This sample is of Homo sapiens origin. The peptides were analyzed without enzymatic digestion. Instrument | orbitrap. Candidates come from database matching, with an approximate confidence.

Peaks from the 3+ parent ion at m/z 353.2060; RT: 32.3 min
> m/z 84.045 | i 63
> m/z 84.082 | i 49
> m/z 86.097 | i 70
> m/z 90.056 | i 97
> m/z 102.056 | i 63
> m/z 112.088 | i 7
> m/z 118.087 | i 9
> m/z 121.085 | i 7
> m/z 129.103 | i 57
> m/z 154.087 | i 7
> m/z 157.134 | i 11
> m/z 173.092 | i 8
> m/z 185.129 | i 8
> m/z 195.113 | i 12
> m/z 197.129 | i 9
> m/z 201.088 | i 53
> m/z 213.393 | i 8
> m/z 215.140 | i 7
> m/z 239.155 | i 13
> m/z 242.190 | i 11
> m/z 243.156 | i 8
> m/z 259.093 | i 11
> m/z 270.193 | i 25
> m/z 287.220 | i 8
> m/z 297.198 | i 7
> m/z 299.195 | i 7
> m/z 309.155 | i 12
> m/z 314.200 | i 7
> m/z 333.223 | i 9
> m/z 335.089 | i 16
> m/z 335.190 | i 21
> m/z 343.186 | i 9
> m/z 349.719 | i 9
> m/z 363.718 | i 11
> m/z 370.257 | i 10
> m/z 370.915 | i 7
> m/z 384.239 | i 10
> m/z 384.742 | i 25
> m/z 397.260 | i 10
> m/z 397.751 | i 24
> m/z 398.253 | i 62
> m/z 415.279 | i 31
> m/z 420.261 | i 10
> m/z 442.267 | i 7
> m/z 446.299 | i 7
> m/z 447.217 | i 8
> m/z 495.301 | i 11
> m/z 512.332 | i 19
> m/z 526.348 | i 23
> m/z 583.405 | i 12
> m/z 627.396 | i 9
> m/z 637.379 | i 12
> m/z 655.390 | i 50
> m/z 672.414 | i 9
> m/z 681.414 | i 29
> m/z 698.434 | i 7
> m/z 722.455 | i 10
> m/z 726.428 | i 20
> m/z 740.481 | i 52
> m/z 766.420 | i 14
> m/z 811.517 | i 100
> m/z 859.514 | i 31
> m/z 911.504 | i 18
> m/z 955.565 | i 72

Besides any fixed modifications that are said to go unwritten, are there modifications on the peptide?
Nope.

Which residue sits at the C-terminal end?
It is alanine (A).

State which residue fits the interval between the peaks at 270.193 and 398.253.
The spacing of 128.060 matches glutamine (Q), whose residue mass is 128.059.

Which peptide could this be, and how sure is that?
RLQKELAEA (prob. 99%)

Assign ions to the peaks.
84.045 immonium E-H2O; 84.082 immonium K-NH3; 86.097 immonium L/I; 90.056 y1; 102.056 immonium E; 112.088 immonium R-NH3; 201.088 y2-H2O; 270.193 b2; 370.257 a3; 384.742 b6²⁺; 398.253 b3; 420.261 b7²⁺; 442.267 internal KELA; 526.348 b4; 627.396 a5; 637.379 b5-H2O; 655.390 b5

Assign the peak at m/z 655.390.
mz=655.390; ion=b5; description=the first 5 residues (RLQKE), charge 1+